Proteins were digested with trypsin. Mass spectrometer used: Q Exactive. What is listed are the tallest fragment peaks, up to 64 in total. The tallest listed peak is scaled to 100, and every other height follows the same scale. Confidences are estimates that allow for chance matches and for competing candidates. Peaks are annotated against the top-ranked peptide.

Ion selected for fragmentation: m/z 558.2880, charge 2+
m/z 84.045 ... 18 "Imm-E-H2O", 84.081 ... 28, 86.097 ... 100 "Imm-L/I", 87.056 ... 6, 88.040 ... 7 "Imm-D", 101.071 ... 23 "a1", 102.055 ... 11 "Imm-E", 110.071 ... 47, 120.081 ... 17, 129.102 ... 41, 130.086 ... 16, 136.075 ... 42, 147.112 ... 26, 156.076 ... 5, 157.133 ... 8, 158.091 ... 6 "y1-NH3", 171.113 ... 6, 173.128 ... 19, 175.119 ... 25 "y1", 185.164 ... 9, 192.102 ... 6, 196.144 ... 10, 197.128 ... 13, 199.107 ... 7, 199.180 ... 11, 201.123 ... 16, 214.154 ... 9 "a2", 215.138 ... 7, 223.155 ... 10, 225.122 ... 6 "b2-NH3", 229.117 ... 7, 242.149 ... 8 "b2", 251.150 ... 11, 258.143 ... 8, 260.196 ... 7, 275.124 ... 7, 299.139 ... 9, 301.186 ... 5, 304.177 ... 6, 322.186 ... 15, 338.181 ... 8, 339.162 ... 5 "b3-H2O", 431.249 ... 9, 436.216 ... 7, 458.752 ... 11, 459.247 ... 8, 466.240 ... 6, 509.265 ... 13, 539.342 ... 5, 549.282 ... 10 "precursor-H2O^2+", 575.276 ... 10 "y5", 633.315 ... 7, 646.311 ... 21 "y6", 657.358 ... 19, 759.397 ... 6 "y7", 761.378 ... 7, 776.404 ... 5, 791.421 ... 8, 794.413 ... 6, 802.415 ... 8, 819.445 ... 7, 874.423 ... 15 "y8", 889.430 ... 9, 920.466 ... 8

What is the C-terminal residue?
That is arginine (R).

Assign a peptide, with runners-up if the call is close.
1) QLDIAAEAER [confident]

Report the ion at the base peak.
mz=86.097; ion=Imm-L/I; description=the immonium ion of leucine or isoleucine